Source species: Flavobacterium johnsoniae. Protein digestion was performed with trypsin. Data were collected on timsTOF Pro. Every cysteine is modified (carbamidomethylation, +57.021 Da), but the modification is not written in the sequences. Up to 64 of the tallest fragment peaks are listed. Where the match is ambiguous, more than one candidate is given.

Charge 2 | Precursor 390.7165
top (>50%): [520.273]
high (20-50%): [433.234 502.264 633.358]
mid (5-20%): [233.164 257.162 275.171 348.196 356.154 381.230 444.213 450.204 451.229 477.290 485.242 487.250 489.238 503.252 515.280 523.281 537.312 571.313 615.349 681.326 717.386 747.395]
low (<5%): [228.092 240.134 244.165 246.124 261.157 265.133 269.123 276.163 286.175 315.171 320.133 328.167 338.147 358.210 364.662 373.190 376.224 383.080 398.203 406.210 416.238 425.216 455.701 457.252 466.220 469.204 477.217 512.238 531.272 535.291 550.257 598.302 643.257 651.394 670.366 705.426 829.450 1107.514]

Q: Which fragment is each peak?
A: 275.17 y2 +QK, 376.22 y3 +T, 433.23 y4 +G, 520.27 y5 +S, 633.36 y6 +L, 261.16 b2 +FL, 348.20 b3 +S, 257.16 y2-H2O, 358.21 y3-H2O, 502.26 y5-H2O, 503.25 y5-NH3, 615.35 y6-H2O, 233.16 a2

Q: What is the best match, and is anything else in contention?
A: {"FLSGTQK": "99%"}

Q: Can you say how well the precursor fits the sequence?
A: Since the calculated m/z is 390.7162, the error works out to +0.9 ppm.

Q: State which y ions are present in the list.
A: y2, y3, y4, y5 and y6.

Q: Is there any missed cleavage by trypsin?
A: None present.

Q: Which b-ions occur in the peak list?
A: b2 and b3.